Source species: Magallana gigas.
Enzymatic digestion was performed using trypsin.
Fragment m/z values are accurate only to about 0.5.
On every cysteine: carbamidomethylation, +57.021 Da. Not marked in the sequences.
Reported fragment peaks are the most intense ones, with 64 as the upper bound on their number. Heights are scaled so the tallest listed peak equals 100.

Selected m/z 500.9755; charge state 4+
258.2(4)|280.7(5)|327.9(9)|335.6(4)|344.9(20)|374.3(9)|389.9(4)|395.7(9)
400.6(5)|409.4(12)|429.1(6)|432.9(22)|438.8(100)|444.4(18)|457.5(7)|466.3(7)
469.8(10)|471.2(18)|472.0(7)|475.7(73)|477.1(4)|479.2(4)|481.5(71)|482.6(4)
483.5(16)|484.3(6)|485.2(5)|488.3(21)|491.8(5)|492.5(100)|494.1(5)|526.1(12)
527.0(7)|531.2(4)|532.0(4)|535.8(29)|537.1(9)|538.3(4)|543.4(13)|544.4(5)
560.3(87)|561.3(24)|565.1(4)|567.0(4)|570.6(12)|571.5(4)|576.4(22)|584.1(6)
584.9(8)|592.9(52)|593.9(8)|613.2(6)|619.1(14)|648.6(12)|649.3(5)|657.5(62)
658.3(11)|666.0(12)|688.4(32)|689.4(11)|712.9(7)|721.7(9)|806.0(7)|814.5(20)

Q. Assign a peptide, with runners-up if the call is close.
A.
1) HSDGEKTGEENEQGEVQK - very high, 99%

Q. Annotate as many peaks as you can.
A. y2-NH3 = 258.2 | b6 2+ = 327.9 | y6 2+ = 344.9 | y3 = 374.3 | b11 3+ = 395.7 | y7 2+ = 409.4 | b12 3+ = 438.8 | b9 2+ = 471.2 | b13 3+ = 481.5 | b5 = 526.1 | b10 2+ or y14 3+ = 535.8 | y5-NH3 or b15 3+ = 543.4 | y5 = 560.3 | y5 iso1 = 561.3 | b16 3+ = 576.4 | b11 2+ = 592.9 | b17 3+ = 619.1 | b12 2+ = 657.5 | y6 = 688.4 | y6 iso1 = 689.4 | b13 2+ = 721.7 | b15 2+ = 814.5

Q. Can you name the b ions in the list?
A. b5, b6, b9, b11, b12, b13, b15, b16 and b17.